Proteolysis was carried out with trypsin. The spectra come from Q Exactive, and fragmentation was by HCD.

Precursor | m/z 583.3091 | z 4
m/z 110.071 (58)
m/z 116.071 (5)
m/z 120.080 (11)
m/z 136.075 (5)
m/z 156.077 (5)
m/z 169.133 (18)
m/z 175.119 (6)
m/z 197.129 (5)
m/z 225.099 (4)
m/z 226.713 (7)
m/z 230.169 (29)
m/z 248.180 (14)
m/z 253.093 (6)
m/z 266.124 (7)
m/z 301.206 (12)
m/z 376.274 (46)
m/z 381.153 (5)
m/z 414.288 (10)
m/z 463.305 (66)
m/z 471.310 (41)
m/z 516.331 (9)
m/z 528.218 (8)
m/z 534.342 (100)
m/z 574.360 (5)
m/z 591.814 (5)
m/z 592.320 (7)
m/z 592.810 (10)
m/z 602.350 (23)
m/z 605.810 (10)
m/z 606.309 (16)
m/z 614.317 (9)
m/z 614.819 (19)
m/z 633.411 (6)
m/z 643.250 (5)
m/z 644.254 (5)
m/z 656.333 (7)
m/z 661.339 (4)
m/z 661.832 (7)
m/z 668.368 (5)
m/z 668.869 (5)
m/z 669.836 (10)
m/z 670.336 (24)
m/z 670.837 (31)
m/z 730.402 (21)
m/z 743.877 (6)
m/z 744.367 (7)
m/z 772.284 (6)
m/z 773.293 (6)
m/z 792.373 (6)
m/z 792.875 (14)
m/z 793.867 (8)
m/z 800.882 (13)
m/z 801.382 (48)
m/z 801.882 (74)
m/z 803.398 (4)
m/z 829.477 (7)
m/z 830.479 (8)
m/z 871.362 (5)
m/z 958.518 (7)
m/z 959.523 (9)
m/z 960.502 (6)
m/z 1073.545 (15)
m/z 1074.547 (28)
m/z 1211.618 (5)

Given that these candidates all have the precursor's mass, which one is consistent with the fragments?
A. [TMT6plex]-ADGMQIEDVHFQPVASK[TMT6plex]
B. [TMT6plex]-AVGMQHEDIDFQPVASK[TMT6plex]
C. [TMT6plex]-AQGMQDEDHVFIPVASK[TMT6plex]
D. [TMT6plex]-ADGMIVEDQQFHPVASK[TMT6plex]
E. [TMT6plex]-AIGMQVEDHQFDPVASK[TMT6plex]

E

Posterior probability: 0.99
Identified fragments:
- 110.071: imm. H
- 120.080: imm. F
- 169.133: int PV-CO
- 197.129: int PV
- 225.099: int DH-CO
- 230.169: whole tag
- 253.093: int DH
- 266.124: int HQ
- 301.206: b(1)
- 376.274: y(1)
- 381.153: int DHQ
- 414.288: b(2)
- 463.305: y(2)
- 471.310: b(3)
- 516.331: y(3)-H2O
- 528.218: int DHQF
- 534.342: y(3)
- 574.360: a(4)
- 602.350: b(4)
- 605.810: b(9)++
- 633.411: y(4)
- 669.836: b(10)++
- 730.402: b(5)
- 792.373: b(12)-NH3++
- 800.882: b(12)++
- 829.477: b(6)
- 830.479: b(6) isotope
- 958.518: b(7)
- 1073.545: b(8)